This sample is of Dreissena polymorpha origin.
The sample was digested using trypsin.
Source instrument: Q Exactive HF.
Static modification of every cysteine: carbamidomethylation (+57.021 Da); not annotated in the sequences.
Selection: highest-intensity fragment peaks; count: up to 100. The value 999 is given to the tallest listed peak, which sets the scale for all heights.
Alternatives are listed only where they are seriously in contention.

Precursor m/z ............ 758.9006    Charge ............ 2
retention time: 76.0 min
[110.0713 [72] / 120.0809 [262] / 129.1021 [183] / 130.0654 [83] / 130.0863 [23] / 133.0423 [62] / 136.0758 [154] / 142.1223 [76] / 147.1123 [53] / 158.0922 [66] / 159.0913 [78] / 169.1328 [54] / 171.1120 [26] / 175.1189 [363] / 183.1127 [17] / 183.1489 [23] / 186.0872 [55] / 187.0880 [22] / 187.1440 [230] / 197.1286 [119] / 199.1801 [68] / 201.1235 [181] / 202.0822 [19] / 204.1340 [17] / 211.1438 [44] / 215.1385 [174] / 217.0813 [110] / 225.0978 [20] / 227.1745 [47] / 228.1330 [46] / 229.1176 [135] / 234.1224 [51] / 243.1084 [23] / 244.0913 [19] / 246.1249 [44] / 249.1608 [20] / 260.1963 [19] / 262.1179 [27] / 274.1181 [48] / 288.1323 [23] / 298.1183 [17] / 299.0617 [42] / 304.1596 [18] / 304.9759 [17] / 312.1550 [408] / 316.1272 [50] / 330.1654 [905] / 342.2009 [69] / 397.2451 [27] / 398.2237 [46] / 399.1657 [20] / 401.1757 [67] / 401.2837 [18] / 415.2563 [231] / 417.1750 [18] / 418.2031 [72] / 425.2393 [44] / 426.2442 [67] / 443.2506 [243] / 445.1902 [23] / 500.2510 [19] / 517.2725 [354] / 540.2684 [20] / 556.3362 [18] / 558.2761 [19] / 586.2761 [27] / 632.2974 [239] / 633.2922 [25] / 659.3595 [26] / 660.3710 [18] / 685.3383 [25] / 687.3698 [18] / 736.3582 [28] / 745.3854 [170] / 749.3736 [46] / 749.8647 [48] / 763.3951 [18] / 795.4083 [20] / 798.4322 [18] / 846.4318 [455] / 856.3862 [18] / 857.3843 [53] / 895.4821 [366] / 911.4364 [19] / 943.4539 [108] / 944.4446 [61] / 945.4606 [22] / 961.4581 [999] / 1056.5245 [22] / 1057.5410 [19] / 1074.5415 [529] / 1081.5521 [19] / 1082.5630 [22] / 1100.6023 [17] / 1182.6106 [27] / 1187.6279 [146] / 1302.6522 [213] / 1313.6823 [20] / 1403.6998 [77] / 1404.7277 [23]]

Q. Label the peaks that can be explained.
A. {"175.1189": "y1 +R", "304.1596": "y2 +E", "418.2031": "y3 +N", "517.2725": "y4 +V", "632.2974": "y5 +D", "745.3854": "y6 +L", "846.4318": "y7 +T", "961.4581": "y8 +D", "1074.5415": "y9 +I", "1187.6279": "y10 +L", "1302.6522": "y11 +D", "1403.6998": "y12 +T", "215.1385": "b2 +IT", "330.1654": "b3 +D", "443.2506": "b4 +L", "556.3362": "b5 +I", "158.0922": "y1-NH3", "401.1757": "y3-NH3", "500.2510": "y4-NH3", "943.4539": "y8-H2O", "1056.5245": "y9-H2O", "197.1286": "b2-H2O", "312.1550": "b3-H2O", "425.2393": "b4-H2O", "187.1440": "a2", "415.2563": "a4", "199.1801": "int LI-CO", "201.1235": "int DL-CO", "217.0813": "int TD", "227.1745": "int LI", "229.1176": "int DL", "244.0913": "int NE", "342.2009": "int DLI", "445.1902": "int DTLD"}

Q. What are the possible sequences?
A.
  ITDLIDTLDVNER (strong)

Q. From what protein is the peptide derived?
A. C1q domain-containing protein (DPMN_138167, A0A9D4G6T6), residues 55 to 67.

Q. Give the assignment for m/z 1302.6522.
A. The identity of the m/z 1302.6522 peak is y11: the last 11 residues (DLIDTLDVNER), charge 1+.